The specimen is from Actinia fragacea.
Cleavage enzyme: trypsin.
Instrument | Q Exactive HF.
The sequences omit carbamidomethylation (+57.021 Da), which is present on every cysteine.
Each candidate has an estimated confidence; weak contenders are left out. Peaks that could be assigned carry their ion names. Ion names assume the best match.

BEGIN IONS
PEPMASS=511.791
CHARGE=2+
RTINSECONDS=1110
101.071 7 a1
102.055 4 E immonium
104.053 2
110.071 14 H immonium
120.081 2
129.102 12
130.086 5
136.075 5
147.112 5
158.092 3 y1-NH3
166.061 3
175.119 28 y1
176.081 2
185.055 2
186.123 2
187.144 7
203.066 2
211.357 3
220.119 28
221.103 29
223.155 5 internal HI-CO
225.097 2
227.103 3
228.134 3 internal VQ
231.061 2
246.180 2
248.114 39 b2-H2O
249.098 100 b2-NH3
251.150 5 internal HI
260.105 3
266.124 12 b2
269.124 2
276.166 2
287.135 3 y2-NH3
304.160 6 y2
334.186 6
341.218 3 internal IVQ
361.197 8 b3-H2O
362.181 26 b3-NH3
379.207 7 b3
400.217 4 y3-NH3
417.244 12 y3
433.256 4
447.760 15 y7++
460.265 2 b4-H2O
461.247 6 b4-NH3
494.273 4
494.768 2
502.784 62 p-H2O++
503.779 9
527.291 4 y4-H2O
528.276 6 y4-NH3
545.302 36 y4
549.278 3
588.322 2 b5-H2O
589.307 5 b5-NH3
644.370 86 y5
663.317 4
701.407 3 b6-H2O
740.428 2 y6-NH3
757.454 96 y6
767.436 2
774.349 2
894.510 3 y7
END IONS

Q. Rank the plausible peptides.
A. QHIVQLER
Assignment confidence: 0.99

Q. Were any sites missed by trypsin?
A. Count: 0.

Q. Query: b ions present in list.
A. b2 and b3.

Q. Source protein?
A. Vitellogenin-1-like isoform X1 (LOC116292966, A0A6P8HU09, Actinia tenebrosa), residues 1032 to 1039.